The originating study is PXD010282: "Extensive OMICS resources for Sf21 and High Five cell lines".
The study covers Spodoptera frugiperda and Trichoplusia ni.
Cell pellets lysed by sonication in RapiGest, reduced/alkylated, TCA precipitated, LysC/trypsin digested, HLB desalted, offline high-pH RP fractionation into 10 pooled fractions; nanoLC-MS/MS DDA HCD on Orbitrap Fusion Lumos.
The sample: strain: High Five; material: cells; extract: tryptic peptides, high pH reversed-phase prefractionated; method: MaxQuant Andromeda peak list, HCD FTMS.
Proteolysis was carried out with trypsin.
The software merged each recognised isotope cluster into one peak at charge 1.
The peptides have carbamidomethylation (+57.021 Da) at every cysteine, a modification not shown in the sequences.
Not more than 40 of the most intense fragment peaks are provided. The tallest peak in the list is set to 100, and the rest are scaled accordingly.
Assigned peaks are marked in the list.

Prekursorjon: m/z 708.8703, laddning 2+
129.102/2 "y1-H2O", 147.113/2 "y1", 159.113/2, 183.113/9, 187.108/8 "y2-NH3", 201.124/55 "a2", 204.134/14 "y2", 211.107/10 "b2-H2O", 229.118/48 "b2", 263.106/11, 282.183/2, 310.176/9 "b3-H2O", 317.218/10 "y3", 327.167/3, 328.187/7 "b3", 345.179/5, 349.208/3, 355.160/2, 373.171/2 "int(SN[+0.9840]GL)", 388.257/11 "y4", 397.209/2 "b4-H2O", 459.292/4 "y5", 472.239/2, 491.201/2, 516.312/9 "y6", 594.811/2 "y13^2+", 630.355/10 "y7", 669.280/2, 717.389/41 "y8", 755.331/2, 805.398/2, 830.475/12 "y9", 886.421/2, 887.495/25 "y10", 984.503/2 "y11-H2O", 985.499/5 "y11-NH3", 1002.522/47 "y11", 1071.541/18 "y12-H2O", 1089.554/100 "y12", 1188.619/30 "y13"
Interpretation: EVVSN[+0.9840]GLSNGAALGK (firm)
Modified residues: deamidation on N5; Calculated mass: 1415.7256 Da; Precursor error: +0.3 ppm; Matched intensity: 91%; Backbone bonds with an ion: 13 of 14; Species: Trichoplusia ni; Order taken from the database: E1-V2